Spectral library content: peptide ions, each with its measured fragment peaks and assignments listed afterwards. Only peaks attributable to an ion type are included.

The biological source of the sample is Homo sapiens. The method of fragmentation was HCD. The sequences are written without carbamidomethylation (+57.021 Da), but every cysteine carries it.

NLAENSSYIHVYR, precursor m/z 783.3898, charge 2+
175.119	26	y1
200.140	65	a2
201.088	5	internal AE
228.135	73	b2
271.177	6	a3
282.146	7	b3-NH3
299.172	43	b3
315.131	5	internal AEN
338.183	43	y2
428.216	22	b4
437.251	27	y3
542.259	8	b5
569.786	9	y9²⁺
574.311	67	y4
612.265	5	b6-NH3
625.300	5	y10-H2O²⁺
629.288	11	b6
634.308	17	y10²⁺
660.825	3	y11-H2O²⁺
661.313	4	y11-NH3²⁺
669.827	88	y11²⁺
687.397	21	y5
726.370	16	y12²⁺
774.384	31	prec-H2O²⁺
774.880	100	prec-NH3²⁺
850.462	18	y6
861.376	6	b8-H2O
862.365	5	b8-NH3
879.392	4	b8
937.489	39	y7
975.441	7	b9-NH3
1024.524	44	y8
1121.539	5	y9-NH3
1129.531	12	b10
1138.566	57	y9
1228.602	20	b11
1249.599	6	y10-H2O
1267.612	64	y10
1321.618	6	y11-NH3
1338.648	61	y11
1391.664	6	b12
Confidence: 0.99